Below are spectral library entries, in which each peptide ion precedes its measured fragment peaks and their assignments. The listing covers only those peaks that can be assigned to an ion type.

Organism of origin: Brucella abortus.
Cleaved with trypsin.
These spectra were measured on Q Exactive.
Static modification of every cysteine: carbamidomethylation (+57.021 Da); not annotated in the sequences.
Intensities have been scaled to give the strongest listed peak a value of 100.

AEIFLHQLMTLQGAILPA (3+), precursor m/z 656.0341
173.093 4 a2
186.087 3 int(QG)
187.109 100 y2
201.088 11 b2
242.151 9 int(QL)
257.126 4 int(QGA)
299.173 3 int(LQG)
300.193 3 y3
370.209 3 int(LQGA)
583.810 2 b10-H2O++
592.811 3 b10++
741.892 15 b13++
839.441 8 b7
952.532 14 b8
1083.562 10 b9
1166.605 14 b10-H2O
1279.680 4 b11-H2O
1297.710 2 b11
1553.813 4 b14
Confidence: 99%

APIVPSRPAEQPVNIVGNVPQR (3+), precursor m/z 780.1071
141.102 8 a2
169.098 17 b2
175.119 8 y1
254.185 2 a3
282.182 23 b3
310.212 7 int(PIV)
311.173 2 int(PVN)
353.254 10 a4
381.251 10 b4
383.203 3 y3-NH3
400.230 6 y3
499.296 2 y4
573.825 2 b11++
670.364 18 y6
769.432 21 y7
882.523 3 y8
971.018 8 y18-NH3++
979.535 100 y18++
996.563 21 y9
1018.557 2 b10
1029.070 19 y19++
1085.610 14 y20++
1095.611 2 y10
1146.633 10 b11
1192.666 7 y11
Confidence: 99%